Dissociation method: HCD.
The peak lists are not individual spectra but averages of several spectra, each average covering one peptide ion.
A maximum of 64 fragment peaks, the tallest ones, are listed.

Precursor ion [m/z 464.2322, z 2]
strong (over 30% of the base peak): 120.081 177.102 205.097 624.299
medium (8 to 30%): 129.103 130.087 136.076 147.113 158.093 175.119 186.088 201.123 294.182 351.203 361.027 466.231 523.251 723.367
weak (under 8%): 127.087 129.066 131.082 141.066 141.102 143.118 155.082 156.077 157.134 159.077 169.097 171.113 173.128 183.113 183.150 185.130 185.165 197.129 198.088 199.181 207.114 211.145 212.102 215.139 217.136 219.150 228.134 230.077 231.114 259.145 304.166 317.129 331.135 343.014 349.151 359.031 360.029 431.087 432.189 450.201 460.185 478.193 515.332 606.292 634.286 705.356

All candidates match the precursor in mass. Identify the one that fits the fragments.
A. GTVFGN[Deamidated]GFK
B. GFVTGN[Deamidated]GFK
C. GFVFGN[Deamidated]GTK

Option B: GFVTGN[Deamidated]GFK.

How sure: 0.99
Annotated peaks:
  147.113 y1+
  294.182 y2+
  351.203 y3+
  466.231 y4+
  523.251 y5+
  624.299 y6+
  723.367 y7+
  205.097 b2+
  304.166 b3+
  634.286 b7+
  129.103 y1-H2O+
  130.087 y1-NH3+
  606.292 y6-H2O+
  705.356 y7-H2O+
  177.102 a2+
  131.082 TG-CO internal
  141.066 TG-H2O internal
  159.077 TG internal
  173.128 VT-CO internal
  183.113 VT-H2O internal
  201.123 VT internal
  230.077 GN[Deamidated]G internal
  120.081 imm F